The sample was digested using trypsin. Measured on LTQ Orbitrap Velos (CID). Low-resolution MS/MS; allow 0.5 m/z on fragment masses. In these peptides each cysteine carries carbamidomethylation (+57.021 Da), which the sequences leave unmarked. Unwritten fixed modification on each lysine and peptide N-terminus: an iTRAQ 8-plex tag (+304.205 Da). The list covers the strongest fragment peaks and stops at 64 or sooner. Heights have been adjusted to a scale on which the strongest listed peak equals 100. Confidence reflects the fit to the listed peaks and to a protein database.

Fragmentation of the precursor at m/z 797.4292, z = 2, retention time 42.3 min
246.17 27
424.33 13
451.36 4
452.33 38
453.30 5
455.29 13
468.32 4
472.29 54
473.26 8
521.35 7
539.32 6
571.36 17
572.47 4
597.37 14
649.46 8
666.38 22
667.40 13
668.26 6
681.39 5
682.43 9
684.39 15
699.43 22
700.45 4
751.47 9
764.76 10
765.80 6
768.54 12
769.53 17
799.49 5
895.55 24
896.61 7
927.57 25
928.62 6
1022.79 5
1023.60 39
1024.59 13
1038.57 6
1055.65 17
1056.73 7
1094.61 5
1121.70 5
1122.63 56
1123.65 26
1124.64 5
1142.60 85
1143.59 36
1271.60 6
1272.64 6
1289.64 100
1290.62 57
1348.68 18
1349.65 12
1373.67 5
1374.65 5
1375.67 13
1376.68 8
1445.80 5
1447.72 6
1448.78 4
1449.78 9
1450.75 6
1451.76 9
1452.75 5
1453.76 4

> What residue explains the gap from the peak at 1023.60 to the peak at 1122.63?
The residue matching the gap of 99.03 is valine (V), residue mass 99.07.

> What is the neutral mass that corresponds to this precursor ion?
1592.844 Da, the result of (m/z minus 1.00728) times 2.

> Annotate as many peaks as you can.
y2 at 246.17 | a1 at 424.33 | b1 at 452.33 | b1 iso1 at 453.30 | y4-NH3 or y8-H2O²⁺ at 455.29 | y4 at 472.29 | y4 iso1 at 473.26 | b2-H2O at 521.35 | b2 at 539.32 | y5 at 571.36 | y5 iso1 at 572.47 | b3-H2O at 649.46 | b3 at 667.40 | b3 iso1 at 668.26 | y6-H2O at 681.39 | y6-NH3 at 682.43 | y6 at 699.43 | y6 iso1 at 700.45 | a4 at 768.54 | b5 at 895.55 | b5 iso1 at 896.61 | y8 at 927.57 | y8 iso1 at 928.62 | b6 at 1023.60 | b6 iso1 at 1024.59 | y9-NH3 at 1038.57 | y9 at 1055.65 | y9 iso1 at 1056.73 | a7 at 1094.61 | b7 at 1122.63 | b7 iso1 at 1123.65 | y10 at 1142.60 | y10 iso1 at 1143.59 | b9 at 1348.68 | b9 iso1 at 1349.65

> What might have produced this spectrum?
1. FSQEVQVPEAR (confidence 0.99)

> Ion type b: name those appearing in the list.
b1, b2, b3, b5, b6, b7 and b9.

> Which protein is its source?
ribonucleoside-diphosphate reductase (Rrm2b, D4ADQ1, Rattus norvegicus), residues 111 to 121.

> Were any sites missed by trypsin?
Zero.